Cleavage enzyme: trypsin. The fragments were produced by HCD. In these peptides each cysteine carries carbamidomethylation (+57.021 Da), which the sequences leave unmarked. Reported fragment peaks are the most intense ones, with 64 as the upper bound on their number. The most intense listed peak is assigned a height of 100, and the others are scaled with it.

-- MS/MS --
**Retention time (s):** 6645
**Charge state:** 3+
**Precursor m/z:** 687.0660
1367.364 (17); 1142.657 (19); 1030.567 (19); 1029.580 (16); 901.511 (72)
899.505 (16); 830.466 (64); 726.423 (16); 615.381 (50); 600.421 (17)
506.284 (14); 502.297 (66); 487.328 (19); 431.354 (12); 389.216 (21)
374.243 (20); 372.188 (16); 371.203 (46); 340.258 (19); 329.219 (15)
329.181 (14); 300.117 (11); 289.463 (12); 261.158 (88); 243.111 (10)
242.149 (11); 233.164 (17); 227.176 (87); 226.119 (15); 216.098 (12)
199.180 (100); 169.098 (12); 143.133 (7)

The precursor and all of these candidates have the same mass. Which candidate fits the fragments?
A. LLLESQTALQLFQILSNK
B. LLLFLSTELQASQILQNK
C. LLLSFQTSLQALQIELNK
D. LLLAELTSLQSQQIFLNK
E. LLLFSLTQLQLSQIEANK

Best fit: B

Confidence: 0.99
Annotation: 199.180: a2, 216.098: int. SQ, 227.176: b2, 242.149: int. LQ, 243.111: int. QN, 261.158: y2, 329.181: int. SQI, 340.258: b3, 371.203: y3-H2O, 372.188: y3-NH3, 374.243: int. LLF, 389.216: y3, 487.328: b4, 502.297: y4, 506.284: y9-H2O 2+, 600.421: b5, 615.381: y5, 726.423: y6-NH3, 830.466: y7, 901.511: y8, 1029.580: y9, 1142.657: y10